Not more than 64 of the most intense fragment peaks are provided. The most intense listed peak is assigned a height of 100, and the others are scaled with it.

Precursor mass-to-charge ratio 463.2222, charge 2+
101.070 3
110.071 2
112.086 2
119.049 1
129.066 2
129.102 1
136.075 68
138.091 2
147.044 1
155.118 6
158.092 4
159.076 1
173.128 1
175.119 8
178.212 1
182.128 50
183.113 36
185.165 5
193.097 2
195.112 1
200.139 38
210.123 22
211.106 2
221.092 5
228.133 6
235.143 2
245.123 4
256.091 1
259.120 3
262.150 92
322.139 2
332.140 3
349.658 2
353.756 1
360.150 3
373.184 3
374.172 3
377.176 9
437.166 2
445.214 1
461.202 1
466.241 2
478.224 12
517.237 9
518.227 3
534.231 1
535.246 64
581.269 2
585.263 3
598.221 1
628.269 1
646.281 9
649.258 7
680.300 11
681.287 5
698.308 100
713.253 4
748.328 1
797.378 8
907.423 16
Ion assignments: [(175.12, "y1"), (262.15, "y2"), (377.18, "y3"), (478.22, "y4"), (535.25, "y5"), (698.31, "y6"), (349.66, "y6^2+"), (797.38, "y7"), (228.13, "b2"), (158.09, "y1-NH3"), (245.12, "y2-NH3"), (360.15, "y3-NH3"), (461.20, "y4-NH3"), (517.24, "y5-H2O"), (259.12, "y5-H2O^2+"), (680.30, "y6-H2O"), (681.29, "y6-NH3"), (210.12, "b2-H2O"), (211.11, "b2-NH3"), (373.18, "b3-H2O"), (374.17, "b3-NH3"), (646.28, "b6-H2O"), (101.07, "a1"), (200.14, "a2"), (159.08, "internal-GT"), (193.10, "internal-YG-CO"), (221.09, "internal-YG"), (322.14, "internal-YGT"), (437.17, "internal-YGTD"), (112.09, "imm. R-NH3"), (136.08, "imm. Y")]
Sequences that fit:
1) QVYGTDSR - high, 99%
Formula: C38H60N12O15
Monoisotopic mass: 924.4301 Da
Error: -0.3 ppm
Order not shown by the fragments: none

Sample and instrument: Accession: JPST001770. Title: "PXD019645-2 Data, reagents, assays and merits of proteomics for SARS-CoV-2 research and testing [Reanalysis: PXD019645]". For digestion, trypsin was used. Mass spectrometer used: Orbitrap Fusion Lumos.